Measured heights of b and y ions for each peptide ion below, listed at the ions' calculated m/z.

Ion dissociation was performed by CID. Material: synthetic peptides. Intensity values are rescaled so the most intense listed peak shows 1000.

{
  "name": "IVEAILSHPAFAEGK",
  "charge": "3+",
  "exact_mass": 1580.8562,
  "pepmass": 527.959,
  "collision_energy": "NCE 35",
  "masses": [213.160, 342.202, 413.239, 428.719, 472.235, 585.319, 620.838, 622.320, 639.408, 685.359, 689.872, 719.372, 726.440, 734.893],
  "heights": [70, 20, 30, 60, 250, 80, 130, 10, 80, 1000, 20, 40, 10, 80],
  "ion": ["b_2", "b_3", "b_4", "y_8^2", "y_9^2", "y_11^2", "y_12^2", "y_6", "b_6", "y_13^2", "b_13^2", "y_7", "b_7", "y_14^2"]
}

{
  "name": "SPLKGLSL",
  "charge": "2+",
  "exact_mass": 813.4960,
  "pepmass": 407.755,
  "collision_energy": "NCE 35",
  "masses": [132.102, 185.092, 219.134, 242.150, 298.176, 315.713, 342.208, 364.239, 389.239, 426.271, 483.293, 517.334, 596.377, 630.419, 683.409, 727.471],
  "heights": [130, 170, 320, 20, 120, 60, 70, 1000, 90, 90, 10, 280, 390, 640, 470, 30],
  "ion": ["y_1", "b_2", "y_2", "b_5^2", "b_3", "y_6^2", "b_7^2", "y_7^2", "y_4", "b_4", "b_5", "y_5", "b_6", "y_6", "b_7", "y_7"]
}

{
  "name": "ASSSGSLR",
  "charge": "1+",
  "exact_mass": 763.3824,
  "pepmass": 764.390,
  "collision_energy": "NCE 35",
  "masses": [246.108, 288.203, 333.140, 375.235, 390.162, 432.257, 477.194, 519.289, 590.278, 606.321, 693.353],
  "heights": [10, 289, 52, 155, 93, 691, 144, 1000, 330, 722, 381],
  "ion": ["b_3", "y_2", "b_4", "y_3", "b_5", "y_4", "b_6", "y_5", "b_7", "y_6", "y_7"]
}

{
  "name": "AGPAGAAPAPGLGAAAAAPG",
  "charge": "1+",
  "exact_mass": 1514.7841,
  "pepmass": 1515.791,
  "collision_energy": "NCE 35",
  "masses": [593.304, 664.341, 852.457, 923.495, 931.500, 988.521, 1020.547, 1059.558, 1091.584, 1130.595, 1162.621, 1201.632, 1272.670, 1290.680, 1387.733],
  "heights": [20, 20, 40, 180, 30, 60, 50, 110, 200, 150, 60, 300, 1000, 20, 20],
  "ion": ["b_8", "b_9", "y_11", "y_12", "b_12", "b_13", "y_13", "b_14", "y_14", "b_15", "y_15", "b_16", "b_17", "y_17", "y_18"]
}

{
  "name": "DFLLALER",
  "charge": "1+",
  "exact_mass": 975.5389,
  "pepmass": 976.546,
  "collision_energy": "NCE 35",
  "masses": [376.187, 417.246, 488.283, 489.271, 560.308, 601.367, 673.392, 714.451, 802.435, 861.519],
  "heights": [50, 10, 20, 30, 80, 20, 30, 20, 10, 1000],
  "ion": ["b_3", "y_3", "y_4", "b_4", "b_5", "y_5", "b_6", "y_6", "b_7", "y_7"]
}

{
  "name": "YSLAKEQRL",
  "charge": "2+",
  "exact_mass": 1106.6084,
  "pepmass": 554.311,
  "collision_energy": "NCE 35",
  "masses": [251.103, 288.203, 337.203, 346.684, 364.187, 372.722, 416.262, 429.264, 435.224, 472.780, 488.764, 545.304, 563.319, 673.399, 692.361, 744.436, 857.520, 944.552, 976.521],
  "heights": [50, 10, 30, 30, 60, 50, 250, 290, 70, 180, 370, 570, 10, 1000, 120, 290, 90, 20, 10],
  "ion": ["b_2", "y_2", "y_5^2", "b_6^2", "b_3", "y_6^2", "y_3", "y_7^2", "b_4", "y_8^2", "b_8^2", "y_4", "b_5", "y_5", "b_6", "y_6", "y_7", "y_8", "b_8"]
}

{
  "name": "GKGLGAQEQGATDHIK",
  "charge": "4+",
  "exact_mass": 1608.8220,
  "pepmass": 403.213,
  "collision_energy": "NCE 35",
  "masses": [130.602, 147.113, 171.432, 186.124, 199.132, 207.129, 228.794, 242.648, 243.145, 260.197, 290.487, 306.677, 307.169, 342.687, 356.229, 371.198, 376.188, 397.256, 413.251, 418.874, 435.227, 450.885, 456.569, 463.738, 475.576, 484.288, 488.579, 499.257, 499.749, 512.283, 518.274, 563.778, 599.297, 612.346, 613.330, 627.807, 684.367, 741.389],
  "heights": [10, 20, 90, 130, 10, 10, 670, 210, 70, 20, 50, 340, 190, 50, 160, 840, 580, 60, 240, 230, 600, 20, 20, 30, 120, 290, 20, 20, 1000, 60, 20, 680, 20, 70, 70, 60, 20, 40],
  "ion": ["y_2^2", "y_1", "y_4^3", "b_2", "y_3^2", "b_5^2", "y_6^3", "b_6^2", "b_3", "y_2", "y_8^3", "b_7^2", "y_5^2", "y_6^2", "b_4", "y_7^2", "y_10^3", "y_3", "b_5", "y_12^3", "y_8^2", "b_14^3", "y_13^3", "b_10^2", "y_14^3", "b_6", "b_15^3", "b_11^2", "y_9^2", "y_4", "y_15^3", "y_10^2", "y_11^2", "b_7", "y_5", "y_12^2", "y_6", "y_7"]
}

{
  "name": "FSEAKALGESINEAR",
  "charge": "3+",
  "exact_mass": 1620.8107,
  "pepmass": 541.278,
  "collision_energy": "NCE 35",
  "masses": [175.119, 235.108, 245.124, 246.156, 301.666, 345.182, 364.150, 374.205, 375.199, 409.704, 435.187, 438.215, 467.237, 489.242, 494.757, 510.753, 530.275, 563.282, 567.295, 594.323, 602.326, 624.317, 629.841, 634.320, 688.838, 689.358, 694.362, 724.357, 737.878, 747.404, 804.425, 818.400, 875.422, 933.468, 1020.500],
  "heights": [20, 140, 10, 100, 50, 70, 20, 20, 90, 20, 40, 40, 120, 730, 20, 100, 40, 20, 40, 70, 150, 70, 150, 20, 50, 250, 1000, 30, 220, 100, 30, 20, 50, 90, 90],
  "ion": ["y_1", "b_2", "y_4^2", "y_2", "y_5^2", "y_6^2", "b_3", "b_7^2", "y_3", "y_7^2", "b_4", "y_8^2", "b_9^2", "y_4", "y_9^2", "b_10^2", "y_10^2", "b_5", "b_11^2", "y_11^2", "y_5", "b_12^2", "y_12^2", "b_6", "b_13^2", "y_6", "y_13^2", "b_14^2", "y_14^2", "b_7", "b_8", "y_7", "y_8", "b_9", "b_10"]
}

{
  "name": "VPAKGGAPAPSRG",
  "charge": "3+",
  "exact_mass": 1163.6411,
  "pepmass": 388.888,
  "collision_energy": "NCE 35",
  "masses": [197.128, 208.616, 291.174, 292.661, 319.172, 339.700, 375.219, 416.225, 484.767, 487.262, 533.294, 581.341, 584.315, 749.430],
  "heights": [34, 310, 52, 483, 69, 224, 1000, 931, 483, 86, 845, 207, 52, 103],
  "ion": ["b_2", "y_4^2", "b_7^2", "y_6^2", "y_3", "b_8^2", "b_9^2", "y_4", "y_11^2", "y_5", "y_12^2", "b_7", "y_6", "b_9"]
}

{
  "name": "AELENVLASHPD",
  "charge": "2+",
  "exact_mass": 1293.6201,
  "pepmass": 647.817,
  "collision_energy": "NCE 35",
  "masses": [201.087, 231.098, 314.171, 368.156, 369.693, 426.714, 443.214, 455.188, 491.235, 526.226, 532.772, 547.777, 557.257, 581.299, 612.299, 639.310, 656.325, 738.378, 769.409, 840.446, 852.421, 927.478, 981.464, 1064.537, 1094.548],
  "heights": [50, 200, 80, 320, 20, 30, 80, 410, 50, 1000, 50, 360, 80, 150, 180, 860, 140, 140, 410, 280, 290, 370, 190, 370, 140],
  "ion": ["b_2", "y_2", "b_3", "y_3", "y_7^2", "y_8^2", "b_4", "y_4", "y_9^2", "y_5", "b_10^2", "y_10^2", "b_5", "b_11^2", "y_11^2", "y_6", "b_6", "y_7", "b_7", "b_8", "y_8", "b_9", "y_9", "b_10", "y_10"]
}